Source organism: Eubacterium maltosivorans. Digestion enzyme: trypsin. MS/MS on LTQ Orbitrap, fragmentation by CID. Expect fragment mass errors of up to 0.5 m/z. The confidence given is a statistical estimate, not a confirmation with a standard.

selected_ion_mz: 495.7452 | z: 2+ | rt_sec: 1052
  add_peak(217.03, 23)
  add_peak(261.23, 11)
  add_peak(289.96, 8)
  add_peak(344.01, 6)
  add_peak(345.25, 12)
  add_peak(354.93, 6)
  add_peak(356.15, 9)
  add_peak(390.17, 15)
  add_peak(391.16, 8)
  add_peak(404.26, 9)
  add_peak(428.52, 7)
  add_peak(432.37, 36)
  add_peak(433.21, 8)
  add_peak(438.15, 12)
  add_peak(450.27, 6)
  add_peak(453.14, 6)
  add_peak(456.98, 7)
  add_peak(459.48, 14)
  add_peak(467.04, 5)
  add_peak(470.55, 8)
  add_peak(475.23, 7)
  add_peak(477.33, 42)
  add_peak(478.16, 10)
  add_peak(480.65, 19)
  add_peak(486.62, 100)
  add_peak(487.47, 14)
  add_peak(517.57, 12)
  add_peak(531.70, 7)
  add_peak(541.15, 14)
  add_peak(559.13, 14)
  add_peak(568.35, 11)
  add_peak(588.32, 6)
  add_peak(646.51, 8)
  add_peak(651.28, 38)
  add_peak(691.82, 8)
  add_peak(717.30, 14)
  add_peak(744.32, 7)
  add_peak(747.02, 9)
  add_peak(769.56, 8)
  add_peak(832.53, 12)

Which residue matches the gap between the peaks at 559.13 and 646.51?
Observed 87.38, residue mass 87.03, matched to serine (S).

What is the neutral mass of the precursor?
By the relation M = (m/z − 1.00728) × 2, M is 989.476 Da.

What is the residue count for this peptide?
It has 10 residues.

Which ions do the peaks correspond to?
345.25: y3
432.37: y4
588.32: y6
717.30: y7
832.53: y8
559.13: b6
646.51: b7
541.15: b6-H2O
486.62: precursor-H2O++
433.21: y4 iso1

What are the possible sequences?
GTDEGVSGLR
Estimated probability: 99%
Could also be: -

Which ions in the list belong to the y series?
y3, y4, y6, y7 and y8.